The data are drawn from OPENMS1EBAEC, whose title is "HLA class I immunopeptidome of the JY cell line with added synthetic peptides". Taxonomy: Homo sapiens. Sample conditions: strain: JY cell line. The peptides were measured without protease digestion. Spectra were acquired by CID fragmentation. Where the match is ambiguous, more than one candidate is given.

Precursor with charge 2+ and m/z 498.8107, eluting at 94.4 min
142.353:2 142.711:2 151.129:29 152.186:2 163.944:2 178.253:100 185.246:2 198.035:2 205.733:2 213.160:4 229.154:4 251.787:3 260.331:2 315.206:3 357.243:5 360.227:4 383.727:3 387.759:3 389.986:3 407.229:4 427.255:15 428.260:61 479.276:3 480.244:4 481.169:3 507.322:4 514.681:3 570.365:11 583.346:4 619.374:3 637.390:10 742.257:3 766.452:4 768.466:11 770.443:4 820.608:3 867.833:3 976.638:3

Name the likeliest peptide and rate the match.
{"VLFPLPTPL": "99%"}

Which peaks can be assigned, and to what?
b(2) 213.160
y(2) 229.154
b(3) 360.227
y(4) 427.255
b(5) 570.365
y(6)-H2O 619.374
y(6) 637.390
y(7)-H2O 766.452
b(7) 768.466

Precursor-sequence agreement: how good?
The theoretical value, m/z 498.8101, yields a relative error of +1.3 ppm.

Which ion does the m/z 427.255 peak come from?
The peak at m/z 427.255 is assigned to y(4), which represents the last 4 residues (PTPL), charge 1+.

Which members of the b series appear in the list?
b2, b3, b5 and b7.

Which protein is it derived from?
Mitogen-activated protein kinase kinase kinase kinase 1 (MAP4K1, Q92918), residues 649 to 657.